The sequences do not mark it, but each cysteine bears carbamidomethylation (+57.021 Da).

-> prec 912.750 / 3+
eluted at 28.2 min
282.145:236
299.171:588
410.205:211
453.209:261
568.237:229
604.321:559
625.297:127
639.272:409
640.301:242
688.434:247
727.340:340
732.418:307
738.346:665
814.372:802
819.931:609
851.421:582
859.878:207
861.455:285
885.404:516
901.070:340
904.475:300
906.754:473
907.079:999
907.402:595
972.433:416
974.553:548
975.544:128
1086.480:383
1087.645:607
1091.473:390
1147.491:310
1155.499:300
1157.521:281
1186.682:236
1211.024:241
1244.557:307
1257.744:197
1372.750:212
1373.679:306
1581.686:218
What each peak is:
- y6, 640.301
- y7 +S, 727.340
- y8 +S, 814.372
- y9 +A, 885.404
- y10 +S, 972.433
- y11 +N, 1086.480
- y12 +A, 1157.521
- y13 +S, 1244.557
- y16 +SSY, 1581.686
- y17(2+) +H, 859.878
- y21(2+), 1091.473
- y22(2+) +Q, 1155.499
- b3 +QGL, 299.171
- y23-17(2+), 1211.024
- b3-17, 282.145
- b4-17, 410.205
- b6-17, 625.297
- parent-18(3+), 906.754
- parent-17(3+), 907.079
Hits:
1. QGLQQSFQTHSSYSANSASSSSGSFR: very strong
Mods: none
Formula: C113H170N36O44
Theoretical neutral mass: 2735.2172 Da
Intensity explained: 48%
Backbone bonds with an ion: 13 of 25
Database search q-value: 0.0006
Neutral mass: 2735.228 Da
Order taken from the database: Q1-L3, S6-T9, S11-Y13, S21-R26
Probable co-eluting peptide: VSHEDAVILEKPQFGR, 2+, precursor 912.98. Ions: b4 453.209, b5 568.237, y5 604.321, b6 639.272, y6 732.418, b7 738.346, b8 851.421, y7 861.455, y12 1372.750

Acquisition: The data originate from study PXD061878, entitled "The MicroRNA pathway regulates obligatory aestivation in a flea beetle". The specimen is from Psylliodes chrysocephalus. Sample details: material: whole body, adult females (pool of 4). Peptides were generated by digestion with trypsin. Instrument: Q Exactive, HCD.